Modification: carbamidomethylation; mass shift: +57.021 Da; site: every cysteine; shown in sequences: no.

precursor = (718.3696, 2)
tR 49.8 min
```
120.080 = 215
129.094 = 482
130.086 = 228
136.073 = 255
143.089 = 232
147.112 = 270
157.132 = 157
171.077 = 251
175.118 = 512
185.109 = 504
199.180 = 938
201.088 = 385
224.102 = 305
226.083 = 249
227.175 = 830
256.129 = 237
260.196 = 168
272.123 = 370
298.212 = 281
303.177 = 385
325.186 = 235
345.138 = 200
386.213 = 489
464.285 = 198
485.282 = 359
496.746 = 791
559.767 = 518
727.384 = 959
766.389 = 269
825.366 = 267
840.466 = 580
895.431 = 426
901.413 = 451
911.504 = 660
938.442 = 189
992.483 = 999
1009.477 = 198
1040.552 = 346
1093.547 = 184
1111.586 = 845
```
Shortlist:
#1 LLAEALNQVT[Phospho]QR [0.99]
Error: +1.0 ppm
Cleavages seen: 7 of 11
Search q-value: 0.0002
Species: Homo sapiens
Observed mass: 1434.725 Da
Order taken from the database: N7-T10
Peak assignments:
mz,ion
175.118,y1
303.177,y2
825.366,y6
938.442,y7
1009.477,y8
227.175,b2
298.212,b3
386.213,y3-H3PO4
485.282,y4-H3PO4
727.384,y6-H3PO4
840.466,y7-H3PO4
911.504,y8-H3PO4
1040.552,y9-H3PO4
1111.586,y10-H3PO4
199.180,a2
201.088,int(AE)
272.123,int(AEA)

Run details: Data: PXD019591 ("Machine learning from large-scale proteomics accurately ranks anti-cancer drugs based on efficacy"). The material is from Homo sapiens. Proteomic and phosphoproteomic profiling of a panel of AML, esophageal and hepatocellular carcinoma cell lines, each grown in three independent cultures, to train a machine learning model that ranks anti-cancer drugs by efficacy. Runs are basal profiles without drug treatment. The sample: material: cancer cell line. The protease here was trypsin. Spectra were acquired on Q Exactive Plus.